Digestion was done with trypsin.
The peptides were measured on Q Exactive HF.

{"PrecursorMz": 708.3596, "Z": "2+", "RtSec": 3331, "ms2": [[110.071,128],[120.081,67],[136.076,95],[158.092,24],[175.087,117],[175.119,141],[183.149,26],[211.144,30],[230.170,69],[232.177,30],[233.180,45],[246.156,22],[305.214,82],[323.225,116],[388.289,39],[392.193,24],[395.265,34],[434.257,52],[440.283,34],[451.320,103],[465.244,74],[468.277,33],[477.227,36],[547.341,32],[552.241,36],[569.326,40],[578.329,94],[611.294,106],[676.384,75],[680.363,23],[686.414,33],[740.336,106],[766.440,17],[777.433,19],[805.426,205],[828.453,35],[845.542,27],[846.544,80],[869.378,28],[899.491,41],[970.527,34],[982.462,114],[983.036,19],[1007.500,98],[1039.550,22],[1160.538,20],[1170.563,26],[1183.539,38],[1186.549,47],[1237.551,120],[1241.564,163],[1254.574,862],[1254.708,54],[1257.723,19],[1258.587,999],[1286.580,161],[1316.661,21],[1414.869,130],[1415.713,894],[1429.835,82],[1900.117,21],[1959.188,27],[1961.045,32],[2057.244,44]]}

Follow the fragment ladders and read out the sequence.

Precursor: m/z 708.3596; charge: 2+; neutral mass: 1414.705 Da.

The y ions, taken from the C-terminus, build up from water plus a proton (19.018):
y1 175.119: +156.101 = R
y2 246.156: +71.037 = A
y(n) 611.294: +365.138 = a gap, not read here
y(n) 740.336: +129.042 = E
y(n) 869.378: +129.042 = E
y(n) 982.462: +113.084 = L/I
From the last y ion to the whole peptide (MH+): 433.25 = E with the terminal +304.21

We read the b series from the N-terminus, starting from a proton (1.007):
b1 434.257: +433.250 = E with the terminal +304.21
b2 547.341: +113.084 = L/I
b3 676.384: +129.043 = E
b4 805.426: +129.042 = E
b(n) 1007.500: +202.074 = a gap consistent with A + M, or D + S
b(n) 1170.563: +163.063 = Y
Beyond the last b ion, up to the whole peptide (MH+, less water): 227.14 = a gap consistent with A + R, or L/I + N, or Q + V

That gives [TMTpro]-ELEE<202.074>YAR; these steps do not settle the rest. I and L are not distinguished.

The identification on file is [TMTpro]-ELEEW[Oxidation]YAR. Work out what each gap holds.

W[Oxidation] accounts for the 202.074 gap (calc. 202.074).
Its calculated mass is 1414.705 Da, and the precursor gives 1414.705.

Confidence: 90%
Assigned peaks:
1415.713 → prec
805.426 → b4
175.119 → y1
982.462 → y7
611.294 → y4
740.336 → y5
1007.500 → b5
136.076 → imm Y
305.214 → intact tag
676.384 → b3
434.257 → b1
547.341 → b2
869.378 → y6
1170.563 → b6
392.193 → y3-NH3
158.092 → y1-NH3
246.156 → y2
777.433 → a4